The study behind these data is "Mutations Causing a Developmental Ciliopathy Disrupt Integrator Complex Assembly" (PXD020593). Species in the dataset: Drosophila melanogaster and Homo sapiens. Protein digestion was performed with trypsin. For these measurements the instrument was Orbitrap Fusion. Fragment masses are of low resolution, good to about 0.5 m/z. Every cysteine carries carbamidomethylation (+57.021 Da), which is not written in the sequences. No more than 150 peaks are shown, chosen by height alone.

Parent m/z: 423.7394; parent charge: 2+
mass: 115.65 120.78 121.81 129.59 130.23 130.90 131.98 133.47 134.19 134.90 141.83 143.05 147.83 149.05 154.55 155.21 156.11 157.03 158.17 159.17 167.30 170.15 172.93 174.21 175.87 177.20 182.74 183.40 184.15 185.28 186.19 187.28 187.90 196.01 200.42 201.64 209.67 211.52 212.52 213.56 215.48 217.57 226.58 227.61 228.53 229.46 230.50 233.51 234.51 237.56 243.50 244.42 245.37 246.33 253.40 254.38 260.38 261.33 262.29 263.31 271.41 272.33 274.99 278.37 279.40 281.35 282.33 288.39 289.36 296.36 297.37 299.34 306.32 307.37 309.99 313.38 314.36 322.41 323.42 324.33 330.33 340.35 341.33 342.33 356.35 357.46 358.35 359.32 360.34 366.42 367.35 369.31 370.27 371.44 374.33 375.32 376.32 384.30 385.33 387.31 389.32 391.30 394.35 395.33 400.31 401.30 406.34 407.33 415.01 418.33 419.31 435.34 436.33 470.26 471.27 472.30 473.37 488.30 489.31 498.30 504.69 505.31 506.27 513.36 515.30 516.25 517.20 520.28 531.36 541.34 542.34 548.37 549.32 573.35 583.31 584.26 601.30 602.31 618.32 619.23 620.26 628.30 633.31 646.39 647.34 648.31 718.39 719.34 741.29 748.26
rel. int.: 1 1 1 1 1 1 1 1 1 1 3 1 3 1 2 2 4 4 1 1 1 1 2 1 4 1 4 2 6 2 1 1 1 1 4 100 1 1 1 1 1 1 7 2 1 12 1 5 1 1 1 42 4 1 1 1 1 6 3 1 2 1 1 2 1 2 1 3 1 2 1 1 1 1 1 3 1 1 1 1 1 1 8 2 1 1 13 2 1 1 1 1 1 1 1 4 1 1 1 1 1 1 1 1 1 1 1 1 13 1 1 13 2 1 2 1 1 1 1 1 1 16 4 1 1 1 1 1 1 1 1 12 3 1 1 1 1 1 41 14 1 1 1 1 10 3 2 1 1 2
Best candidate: DILFNPK (0.90)
Formula: C40H63N9O11 | Calculated mass: 845.4647 Da | Error: -0.5 ppm | Explained intensity: 35% | Bonds covered: 4 of 6 | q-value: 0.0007 | Protein's organism: Drosophila melanogaster | Order not fixed by the main ion series: D1-I2, P6-K7
Peaks accounted for: 229.46 = b2, 244.42 = y2, 341.33 = y3-17, 358.35 = y3, 359.32 = y3 13C, 415.01 = prec-18(2+), 505.31 = y4, 506.27 = y4 13C, 618.32 = y5, 619.23 = y5 13C